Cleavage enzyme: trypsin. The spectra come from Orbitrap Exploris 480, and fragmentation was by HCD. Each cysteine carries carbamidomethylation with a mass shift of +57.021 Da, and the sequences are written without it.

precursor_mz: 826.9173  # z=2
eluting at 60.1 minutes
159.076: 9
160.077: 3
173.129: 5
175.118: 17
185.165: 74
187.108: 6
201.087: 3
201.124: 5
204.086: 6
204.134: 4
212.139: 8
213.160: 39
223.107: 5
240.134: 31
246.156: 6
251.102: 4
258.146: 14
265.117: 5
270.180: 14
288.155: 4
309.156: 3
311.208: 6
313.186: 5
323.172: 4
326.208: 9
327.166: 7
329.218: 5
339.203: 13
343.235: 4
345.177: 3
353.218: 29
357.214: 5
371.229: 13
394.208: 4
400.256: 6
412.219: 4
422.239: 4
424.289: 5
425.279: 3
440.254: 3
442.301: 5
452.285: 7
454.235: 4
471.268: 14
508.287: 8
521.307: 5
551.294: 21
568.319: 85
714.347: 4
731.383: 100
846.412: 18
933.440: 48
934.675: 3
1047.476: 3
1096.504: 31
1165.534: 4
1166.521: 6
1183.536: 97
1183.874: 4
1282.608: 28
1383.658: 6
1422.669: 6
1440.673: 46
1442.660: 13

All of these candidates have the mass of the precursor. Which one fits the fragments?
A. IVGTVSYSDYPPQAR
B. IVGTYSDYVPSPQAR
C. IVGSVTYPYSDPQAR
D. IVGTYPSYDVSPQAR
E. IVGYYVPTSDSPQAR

(A)
The number of matched b and y ions is 15 for A, 9 for B, 10 for C, 9 for D and 7 for E.

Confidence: near certain
Peak identities: y1 (175.12); y2 (246.16); y4 (471.27); y5 (568.32); y6 (731.38); y7 (846.41); y8 (933.44); y9 (1096.50); y10 (1183.54); y11 (1282.61); y12 (1383.66); y13 (1440.67); b2 (213.16); b3 (270.18); b4 (371.23); y5-NH3 (551.29); y10-H2O (1165.53); y10-NH3 (1166.52); y13-H2O (1422.67); b4-H2O (353.22); b5-H2O (452.29); a2 (185.17); a4 (343.24); int GT (159.08); int TV-CO (173.13); int VS (187.11); int TV (201.12); int SY-CO (223.11); int VGT-H2O (240.13); int SY (251.10); int VGT (258.15); int TVS (288.16); int PPQ (323.17); int GTVS (345.18); int VGTV (357.21); int PPQA (394.21)